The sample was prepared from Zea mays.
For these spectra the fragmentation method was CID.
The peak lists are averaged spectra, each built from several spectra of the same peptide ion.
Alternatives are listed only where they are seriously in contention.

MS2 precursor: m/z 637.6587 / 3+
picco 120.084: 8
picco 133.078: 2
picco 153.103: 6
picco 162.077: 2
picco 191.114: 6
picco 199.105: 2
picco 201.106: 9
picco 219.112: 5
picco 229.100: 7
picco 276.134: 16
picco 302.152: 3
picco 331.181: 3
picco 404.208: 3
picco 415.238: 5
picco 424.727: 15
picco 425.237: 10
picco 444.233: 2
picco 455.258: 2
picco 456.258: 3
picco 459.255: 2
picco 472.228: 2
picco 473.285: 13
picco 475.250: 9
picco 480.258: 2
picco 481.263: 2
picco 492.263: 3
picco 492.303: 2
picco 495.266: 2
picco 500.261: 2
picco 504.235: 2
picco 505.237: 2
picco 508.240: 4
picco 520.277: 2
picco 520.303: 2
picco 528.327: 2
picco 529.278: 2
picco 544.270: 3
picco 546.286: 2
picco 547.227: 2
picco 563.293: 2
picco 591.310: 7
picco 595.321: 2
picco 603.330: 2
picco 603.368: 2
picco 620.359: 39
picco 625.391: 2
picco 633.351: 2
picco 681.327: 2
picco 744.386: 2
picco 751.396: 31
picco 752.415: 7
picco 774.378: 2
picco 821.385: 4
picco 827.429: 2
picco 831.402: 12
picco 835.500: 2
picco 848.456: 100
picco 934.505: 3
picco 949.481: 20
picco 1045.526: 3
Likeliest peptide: AFGMLAGGSGITPMFQVAR - 99%
Modifications: none
Molecular formula: C85H135N23O23S2
Explained intensity: 76%
Residues the ladder does not order: A1-F2, M4-L5, G7-I11, Q16-R19
What each peak is:
picco 120.084: 8 (?)
picco 133.078: 2 (?)
picco 153.103: 6 (?)
picco 162.077: 2 (?)
picco 191.114: 6 (a2)
picco 199.105: 2 (TP internal)
picco 201.106: 9 (b2-H2O)
picco 219.112: 5 (b2)
picco 229.100: 7 (PM internal)
picco 276.134: 16 (b3)
picco 302.152: 3 (GML internal)
picco 331.181: 3 (?)
picco 404.208: 3 (?)
picco 415.238: 5 (?)
picco 424.727: 15 (y7++)
picco 425.237: 10 (?)
picco 444.233: 2 (?)
picco 455.258: 2 (?)
picco 456.258: 3 (y4-NH3)
picco 459.255: 2 (?)
picco 472.228: 2 (?)
picco 473.285: 13 (y4)
picco 475.250: 9 (y8++)
picco 480.258: 2 (?)
picco 481.263: 2 (?)
picco 492.263: 3 (a5)
picco 492.303: 2 (?)
picco 495.266: 2 (?)
picco 500.261: 2 (?)
picco 504.235: 2 (PMFQ internal)
picco 505.237: 2 (?)
picco 508.240: 4 (?)
picco 520.277: 2 (b5)
picco 520.303: 2 (?)
picco 528.327: 2 (?)
picco 529.278: 2 (?)
picco 544.270: 3 (?)
picco 546.286: 2 (?)
picco 547.227: 2 (?)
picco 563.293: 2 (?)
picco 591.310: 7 (b6)
picco 595.321: 2 (y11-NH3++)
picco 603.330: 2 (y5-NH3)
picco 603.368: 2 (?)
picco 620.359: 39 (y5)
picco 625.391: 2 (?)
picco 633.351: 2 (?)
picco 681.327: 2 (?)
picco 744.386: 2 (y15-NH3++)
picco 751.396: 31 (y6)
picco 752.415: 7 (?)
picco 774.378: 2 (b9-H2O)
picco 821.385: 4 (?)
picco 827.429: 2 (?)
picco 831.402: 12 (b10-H2O)
picco 835.500: 2 (?)
picco 848.456: 100 (y7)
picco 934.505: 3 (?)
picco 949.481: 20 (y8)
picco 1045.526: 3 (b12-H2O)